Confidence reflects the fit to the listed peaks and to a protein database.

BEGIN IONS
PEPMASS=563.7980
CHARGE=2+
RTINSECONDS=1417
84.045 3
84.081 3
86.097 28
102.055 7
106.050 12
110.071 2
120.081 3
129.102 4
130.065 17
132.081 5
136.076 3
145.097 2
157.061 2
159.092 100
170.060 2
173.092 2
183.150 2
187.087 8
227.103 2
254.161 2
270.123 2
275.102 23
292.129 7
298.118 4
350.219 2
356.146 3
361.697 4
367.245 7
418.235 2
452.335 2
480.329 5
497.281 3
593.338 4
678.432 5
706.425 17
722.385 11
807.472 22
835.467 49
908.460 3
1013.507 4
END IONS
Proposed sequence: LPRLPEEWS - confident
Matched intensity: 76%
Source protein: Heat shock protein beta-1 (HSPB1, P04792)
Species: Homo sapiens
Residues the ladder does not order: P2-R3, P5-E6
Fragment assignments:
84.045: imm E-H2O
86.097: imm L/I
102.055: imm E
106.050: y1
159.092: imm W
183.150: a2
227.103: internal PE
254.161: internal PR
292.129: y2
350.219: b3-NH3
356.146: internal PEE
367.245: b3
418.235: b7^2
452.335: a4
480.329: b4
593.338: internal PRLPE
678.432: a6
706.425: b6
722.385: internal PRLPEE
807.472: a7
835.467: b7
1013.507: y8

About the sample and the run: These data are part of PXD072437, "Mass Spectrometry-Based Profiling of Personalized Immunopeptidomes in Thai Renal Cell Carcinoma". Organism(s): Homo sapiens. Immunopeptidomes of renal cell carcinoma tumours from 13 patients were profiled to find tumour-specific HLA class I ligands and neoantigens. Patient exome sequencing gave personalised protein databases. Peptides were identified by database search and de novo sequencing, and each tumour's peptides were fractionated and run as a fraction series. Peptides analyzed as is, no protease digest. The mass spectrometer was Q Exactive HF.